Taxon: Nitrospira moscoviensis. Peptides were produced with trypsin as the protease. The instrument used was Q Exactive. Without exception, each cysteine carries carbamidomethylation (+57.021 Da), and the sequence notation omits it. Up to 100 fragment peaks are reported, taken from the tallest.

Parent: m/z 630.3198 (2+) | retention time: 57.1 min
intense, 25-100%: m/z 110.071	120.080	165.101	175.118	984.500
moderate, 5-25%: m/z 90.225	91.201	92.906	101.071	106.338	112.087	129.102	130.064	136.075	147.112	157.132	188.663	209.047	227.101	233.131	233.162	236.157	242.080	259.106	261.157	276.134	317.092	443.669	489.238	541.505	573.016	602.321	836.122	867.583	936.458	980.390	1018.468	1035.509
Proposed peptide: FQGPDLLGAGER, good
Elemental formula: C55H86N16O18
Calculated monoisotopic mass: 1258.6306 Da
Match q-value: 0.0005
From protein: Putative restriction endonuclease domain-containing protein (NITMOv2_3523, A0A0K2GG39)
Location: 154-165
Species: Nitrospira moscoviensis
Observed mass: 1258.625 Da
Residues whose order the peaks leave open: F1-Q2, G3-L6, G8-E11
Peak labels:
120.080	imm F
984.500	y10+
175.118	y1+
489.238	y5+
602.321	y6+
259.106	b2-NH3+
101.071	imm Q
276.134	b2+
112.087	imm R-NH3